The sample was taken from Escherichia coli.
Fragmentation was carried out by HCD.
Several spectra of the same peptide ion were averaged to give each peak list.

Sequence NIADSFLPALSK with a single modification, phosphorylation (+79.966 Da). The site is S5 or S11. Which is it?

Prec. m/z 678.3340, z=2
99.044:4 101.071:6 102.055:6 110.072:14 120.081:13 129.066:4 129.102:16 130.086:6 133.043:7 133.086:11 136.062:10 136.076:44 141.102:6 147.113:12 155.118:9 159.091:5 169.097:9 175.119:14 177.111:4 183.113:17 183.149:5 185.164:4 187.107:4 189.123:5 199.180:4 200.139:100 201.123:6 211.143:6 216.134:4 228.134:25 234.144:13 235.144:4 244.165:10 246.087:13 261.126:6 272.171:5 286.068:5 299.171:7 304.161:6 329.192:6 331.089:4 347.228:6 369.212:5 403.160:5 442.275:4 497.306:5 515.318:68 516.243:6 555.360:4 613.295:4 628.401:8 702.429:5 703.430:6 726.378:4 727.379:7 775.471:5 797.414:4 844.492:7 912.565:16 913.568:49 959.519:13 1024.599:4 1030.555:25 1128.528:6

S5 fits y2 at 234.144, y5 at 515.318 and y6 at 628.401; the alternative, S11, fails to. The modification resides on S5; written in full, NIADS[Phospho]FLPALSK.

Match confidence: near certain, 99%
Marked peaks: immonium F 120.081 | y1-H2O 129.102 | y1-NH3 130.086 | internal-PA-CO 141.102 | y1 147.113 | internal-PA 169.097 | internal-LS-H2O 183.113 | internal-LP-CO 183.149 | a2 200.139 | internal-LS 201.123 | internal-LP 211.143 | y2-H2O 216.134 | b2 228.134 | y2 234.144 | y2 isotope 235.144 | b3 299.171 | y3 347.228 | internal-PALS 369.212 | y5-H2O 497.306 | y5 515.318 | y6 628.401 | y7 775.471 | y8-H3PO4 844.492 | y9-H3PO4 959.519 | y10-H3PO4 1030.555 | y10 1128.528